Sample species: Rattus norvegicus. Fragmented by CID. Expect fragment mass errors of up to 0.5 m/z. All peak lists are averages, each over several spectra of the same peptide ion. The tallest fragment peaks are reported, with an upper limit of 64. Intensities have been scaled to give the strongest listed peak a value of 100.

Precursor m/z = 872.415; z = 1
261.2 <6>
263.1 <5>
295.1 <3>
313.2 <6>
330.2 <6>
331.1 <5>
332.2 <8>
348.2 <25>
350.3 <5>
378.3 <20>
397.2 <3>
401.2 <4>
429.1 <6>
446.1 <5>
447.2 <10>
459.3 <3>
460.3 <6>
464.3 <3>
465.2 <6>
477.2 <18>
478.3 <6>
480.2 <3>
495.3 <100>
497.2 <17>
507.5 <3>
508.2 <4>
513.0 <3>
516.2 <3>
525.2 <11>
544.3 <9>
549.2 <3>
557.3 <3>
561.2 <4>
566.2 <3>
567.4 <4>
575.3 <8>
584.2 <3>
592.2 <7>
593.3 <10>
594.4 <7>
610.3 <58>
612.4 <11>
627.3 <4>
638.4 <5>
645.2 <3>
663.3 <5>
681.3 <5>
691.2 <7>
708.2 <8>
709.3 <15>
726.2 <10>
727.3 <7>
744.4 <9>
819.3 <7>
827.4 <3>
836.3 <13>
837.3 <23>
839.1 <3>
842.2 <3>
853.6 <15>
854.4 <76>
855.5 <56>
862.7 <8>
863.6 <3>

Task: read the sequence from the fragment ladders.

The precursor, m/z 872.415 with charge state 1+, has neutral mass 871.408 Da.

Stepping through the y ions from the C-terminus, beginning from water plus a proton (19.018):
y ion 348.2: +329.2 = a gap that this step does not resolve
y ion 495.3: +147.1 = F
y ion 610.3: +115.0 = D
y ion 709.3: +99.0 = V
Beyond the last y ion, up to the whole peptide (MH+): 163.1 = Y

b series, N-terminal residue first, counted from a proton (1.007):
b ion 378.3: +377.3 = a gap that this step does not resolve
b ion 525.2: +146.9 = F
b ion 612.4: +87.2 = S
b ion 726.2: +113.8 = N
From the last b ion to the whole peptide (MH+ - H2O): 128.2 = K/Q

This spectrum was matched to YVDFSNK, which has a computed mass of 871.408 Da. The ladders do not distinguish K from Q.

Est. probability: 0.99
Peak assignments: 348.2 y3; 378.3 b3; 477.2 y4-H2O; 478.3 y4-H2O iso1; 495.3 y4; 497.2 a4; 525.2 b4; 593.3 y5-NH3; 610.3 y5; 612.4 b5; 709.3 y6; 726.2 b6; 854.4 precursor-H2O